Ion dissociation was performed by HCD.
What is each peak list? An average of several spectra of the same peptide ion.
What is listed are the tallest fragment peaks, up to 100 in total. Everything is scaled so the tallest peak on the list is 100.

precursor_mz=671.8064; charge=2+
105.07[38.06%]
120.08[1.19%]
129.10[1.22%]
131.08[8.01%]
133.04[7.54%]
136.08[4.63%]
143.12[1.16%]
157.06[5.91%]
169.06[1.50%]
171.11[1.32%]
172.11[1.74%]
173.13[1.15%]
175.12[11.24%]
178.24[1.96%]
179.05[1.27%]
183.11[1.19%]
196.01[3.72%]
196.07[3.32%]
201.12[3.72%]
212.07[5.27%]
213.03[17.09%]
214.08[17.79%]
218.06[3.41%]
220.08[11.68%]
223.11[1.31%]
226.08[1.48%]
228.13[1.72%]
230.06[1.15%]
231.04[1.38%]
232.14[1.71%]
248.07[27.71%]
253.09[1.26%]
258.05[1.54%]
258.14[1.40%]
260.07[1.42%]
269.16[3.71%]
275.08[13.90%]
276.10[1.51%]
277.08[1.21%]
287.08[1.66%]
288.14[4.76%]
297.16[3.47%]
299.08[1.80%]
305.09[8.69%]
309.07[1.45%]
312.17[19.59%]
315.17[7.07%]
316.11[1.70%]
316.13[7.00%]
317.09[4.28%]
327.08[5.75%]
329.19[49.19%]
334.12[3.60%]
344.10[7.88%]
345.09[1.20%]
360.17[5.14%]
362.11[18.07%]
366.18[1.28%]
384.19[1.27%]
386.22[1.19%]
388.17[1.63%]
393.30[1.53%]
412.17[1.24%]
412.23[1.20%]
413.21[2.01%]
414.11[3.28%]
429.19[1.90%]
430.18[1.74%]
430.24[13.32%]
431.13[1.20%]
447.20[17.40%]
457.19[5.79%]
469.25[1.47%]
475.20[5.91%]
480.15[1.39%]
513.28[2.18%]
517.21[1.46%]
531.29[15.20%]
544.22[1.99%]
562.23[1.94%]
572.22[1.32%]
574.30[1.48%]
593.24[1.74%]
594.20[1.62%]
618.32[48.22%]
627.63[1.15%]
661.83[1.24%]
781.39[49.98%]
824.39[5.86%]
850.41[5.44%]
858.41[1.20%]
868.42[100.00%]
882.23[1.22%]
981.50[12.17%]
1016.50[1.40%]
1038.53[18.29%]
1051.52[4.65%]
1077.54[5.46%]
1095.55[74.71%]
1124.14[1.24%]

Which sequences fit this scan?
SC[Carbamidomethyl]GGLSYSTTPGR - 99%

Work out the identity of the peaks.
868.42 = y8, 1095.55 = y11, 781.39 = y7, 329.19 = y3, 618.32 = y6, 248.07 = b2, 312.17 = y3-NH3, 1038.53 = y10, 362.11 = b4, 447.20 = a5, 531.29 = y5, 275.08 = int C[Carbamidomethyl]GG, 430.24 = y4, 981.50 = y9, 220.08 = a2, 175.12 = y1, 305.09 = b3, 344.10 = b4-H2O, 133.04 = immonium C(cam), 315.17 = int GGLS, 475.20 = b5, 457.19 = b5-H2O, 1077.54 = y11-H2O, 850.41 = y8-H2O, 136.08 = immonium Y, 201.12 = int LS, 334.12 = a4, 218.06 = int C[Carbamidomethyl]G, 513.28 = y5-H2O, 413.21 = y4-NH3, 544.22 = b6-H2O, 562.23 = b6, 228.13 = int GGL, 232.14 = y2, 287.08 = b3-H2O, 388.17 = int C[Carbamidomethyl]GGL, 258.14 = int GLS, 171.11 = int GL, 412.23 = y4-H2O, 183.11 = int LS-H2O, 143.12 = int GL-CO, 173.13 = int LS-CO, 230.06 = b2-H2O